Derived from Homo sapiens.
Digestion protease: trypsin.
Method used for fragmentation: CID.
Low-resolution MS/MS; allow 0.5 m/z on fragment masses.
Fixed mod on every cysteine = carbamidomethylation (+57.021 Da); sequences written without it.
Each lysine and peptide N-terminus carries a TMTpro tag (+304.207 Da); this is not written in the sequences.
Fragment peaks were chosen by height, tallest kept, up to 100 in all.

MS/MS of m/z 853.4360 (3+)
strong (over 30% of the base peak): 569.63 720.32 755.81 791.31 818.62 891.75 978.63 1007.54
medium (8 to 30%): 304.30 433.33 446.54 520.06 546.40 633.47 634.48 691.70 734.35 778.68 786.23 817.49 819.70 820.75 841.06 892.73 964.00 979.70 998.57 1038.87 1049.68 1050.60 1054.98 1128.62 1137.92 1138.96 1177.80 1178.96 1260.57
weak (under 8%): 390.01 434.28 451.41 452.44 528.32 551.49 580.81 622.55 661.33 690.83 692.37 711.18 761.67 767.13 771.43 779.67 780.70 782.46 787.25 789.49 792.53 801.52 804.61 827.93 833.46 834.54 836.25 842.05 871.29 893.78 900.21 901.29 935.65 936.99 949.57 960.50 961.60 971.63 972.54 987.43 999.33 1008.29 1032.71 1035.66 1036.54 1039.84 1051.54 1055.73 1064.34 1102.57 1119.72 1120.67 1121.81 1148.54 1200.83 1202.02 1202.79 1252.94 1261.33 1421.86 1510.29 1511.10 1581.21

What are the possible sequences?
FVAGVIFVDEGAACGQSLEER
Posterior probability: 0.99

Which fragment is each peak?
{"304.30": "y2", "433.33": "y3", "434.28": "y3 isotope", "446.54": "b6++", "520.06": "b7++", "546.40": "y4", "551.49": "b2", "569.63": "b8++", "622.55": "b3", "633.47": "y5", "634.48": "y5 isotope", "691.70": "b10++", "720.32": "b11++", "755.81": "b12++", "778.68": "b5", "779.67": "b5 isotope", "791.31": "b13++", "801.52": "y7-NH3", "818.62": "y7", "819.70": "y7 isotope", "834.54": "y15++", "871.29": "b14++", "891.75": "b6", "892.73": "b6 isotope", "978.63": "y8", "979.70": "y8 isotope", "1038.87": "b7", "1039.84": "b7 isotope", "1049.68": "y9", "1050.60": "y9 isotope", "1120.67": "y10", "1121.81": "y10 isotope", "1137.92": "b8", "1138.96": "b8 isotope", "1177.80": "y11", "1178.96": "y11 isotope", "1252.94": "b9", "1421.86": "y13"}

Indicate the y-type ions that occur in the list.
y2, y3, y4, y5, y7, y8, y9, y10, y11, y13 and y15.